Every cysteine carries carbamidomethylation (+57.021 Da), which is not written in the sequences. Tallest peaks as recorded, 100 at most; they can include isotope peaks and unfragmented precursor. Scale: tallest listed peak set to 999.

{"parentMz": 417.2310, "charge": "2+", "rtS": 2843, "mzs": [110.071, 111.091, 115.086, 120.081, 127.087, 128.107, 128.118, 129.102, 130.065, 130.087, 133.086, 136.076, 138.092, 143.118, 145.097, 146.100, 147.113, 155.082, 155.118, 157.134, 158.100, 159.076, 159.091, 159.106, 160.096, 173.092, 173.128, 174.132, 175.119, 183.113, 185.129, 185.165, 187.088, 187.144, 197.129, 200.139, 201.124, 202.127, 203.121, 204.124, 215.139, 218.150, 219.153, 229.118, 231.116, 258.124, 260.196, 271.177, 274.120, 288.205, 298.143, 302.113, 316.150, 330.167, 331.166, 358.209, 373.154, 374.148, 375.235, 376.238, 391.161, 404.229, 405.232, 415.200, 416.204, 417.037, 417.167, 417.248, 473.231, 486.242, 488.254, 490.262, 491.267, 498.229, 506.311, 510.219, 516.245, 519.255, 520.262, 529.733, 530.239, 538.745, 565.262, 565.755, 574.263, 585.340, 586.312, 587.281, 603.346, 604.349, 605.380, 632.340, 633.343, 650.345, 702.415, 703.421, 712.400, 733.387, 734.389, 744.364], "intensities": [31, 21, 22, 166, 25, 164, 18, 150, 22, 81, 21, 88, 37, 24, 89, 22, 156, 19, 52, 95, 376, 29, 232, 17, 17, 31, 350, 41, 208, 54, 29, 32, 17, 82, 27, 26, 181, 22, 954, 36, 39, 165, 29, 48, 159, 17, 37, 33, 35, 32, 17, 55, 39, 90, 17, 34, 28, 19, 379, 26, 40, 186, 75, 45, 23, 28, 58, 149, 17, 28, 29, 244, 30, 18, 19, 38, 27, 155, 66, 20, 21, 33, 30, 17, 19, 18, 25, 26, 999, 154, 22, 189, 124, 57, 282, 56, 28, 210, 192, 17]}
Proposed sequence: MVLDSLR (99%)
Formula: C35H64N10O11S
Calculated mass: 832.4477 Da
Precursor mass error: -0.3 ppm
Explained intensity: 48%
Bond coverage: 6 of 6
Measured neutral mass: 832.447 Da
Residues the ladder does not order: none
Annotation: 175.12 y1, 288.21 y2, 375.24 y3, 490.26 y4, 603.35 y5, 702.42 y6, 231.12 b2, 271.18 y2-NH3, 358.21 y3-NH3, 473.23 y4-NH3, 585.34 y5-H2O, 203.12 a2, 173.13 internal SL-CO, 183.11 internal SL-H2O, 201.12 internal SL, 229.12 internal LD, 316.15 internal LDS, 174.13 internal SL-CO 13C, 202.13 internal SL 13C, 204.12 a2 13C, 376.24 y3 13C, 491.27 y4 13C, 604.35 y5 13C, 703.42 y6 13C

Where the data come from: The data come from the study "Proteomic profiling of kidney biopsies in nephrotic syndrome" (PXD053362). Organism of origin: Homo sapiens. Experimental condition: material: laser-microdissected kidney biopsy tissue (FFPE); clinical group: idiopathic nephrotic syndrome. Proteolysis was carried out with trypsin. Instrument = Orbitrap Exploris 480; fragmentation = HCD.